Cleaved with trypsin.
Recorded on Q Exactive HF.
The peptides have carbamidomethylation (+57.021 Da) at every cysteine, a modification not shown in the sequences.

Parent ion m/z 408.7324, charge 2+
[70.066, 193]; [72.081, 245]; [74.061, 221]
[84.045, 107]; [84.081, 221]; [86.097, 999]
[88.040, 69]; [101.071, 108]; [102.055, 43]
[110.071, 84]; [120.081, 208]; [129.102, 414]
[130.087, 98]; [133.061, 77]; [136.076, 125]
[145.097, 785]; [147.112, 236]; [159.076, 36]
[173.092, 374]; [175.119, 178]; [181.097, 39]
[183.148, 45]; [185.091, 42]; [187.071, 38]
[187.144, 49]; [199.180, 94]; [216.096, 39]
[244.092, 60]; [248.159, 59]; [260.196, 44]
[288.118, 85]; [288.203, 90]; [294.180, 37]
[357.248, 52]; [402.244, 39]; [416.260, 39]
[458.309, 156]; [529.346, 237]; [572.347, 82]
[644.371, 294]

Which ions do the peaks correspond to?
74.061 -> a1, 86.097 -> imm. L/I, 88.040 -> imm. D, 145.097 -> a2, 159.076 -> internal AD-CO, 173.092 -> b2, 175.119 -> y1, 187.071 -> internal AD, 244.092 -> internal DAG, 288.118 -> b3, 288.203 -> y2, 458.309 -> y4, 529.346 -> y5, 644.371 -> y6

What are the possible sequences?
TADAGILR
Match probability: 0.99

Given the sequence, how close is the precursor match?
Error +0.2 ppm vs. calculated m/z 408.7323.

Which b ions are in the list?
b2 and b3.